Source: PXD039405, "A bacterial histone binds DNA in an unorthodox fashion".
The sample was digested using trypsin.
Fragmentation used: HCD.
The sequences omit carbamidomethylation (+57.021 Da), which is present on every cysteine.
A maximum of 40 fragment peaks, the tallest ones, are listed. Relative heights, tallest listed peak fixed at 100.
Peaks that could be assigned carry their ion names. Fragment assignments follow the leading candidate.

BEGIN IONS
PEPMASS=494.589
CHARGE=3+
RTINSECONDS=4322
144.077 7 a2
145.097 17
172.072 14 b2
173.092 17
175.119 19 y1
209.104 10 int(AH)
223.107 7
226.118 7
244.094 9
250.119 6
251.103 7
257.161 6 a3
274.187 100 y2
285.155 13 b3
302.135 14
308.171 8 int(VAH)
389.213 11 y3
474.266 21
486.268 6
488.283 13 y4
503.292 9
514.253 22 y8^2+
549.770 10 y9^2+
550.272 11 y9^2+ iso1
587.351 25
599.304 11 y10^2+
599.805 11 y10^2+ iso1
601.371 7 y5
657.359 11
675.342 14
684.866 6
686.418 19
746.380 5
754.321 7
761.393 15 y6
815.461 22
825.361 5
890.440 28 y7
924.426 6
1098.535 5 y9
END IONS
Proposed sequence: NGLVAHECIVDVR
How sure: 0.99
Other contenders: none
Formula: C62H104N20O20S | Matched intensity: 57% | Protein match: Glycine dehydrogenase (decarboxylating) (gcvP, Q6MPZ6) | Position in protein: 805-817 | Residues the ladder does not order: N1-G2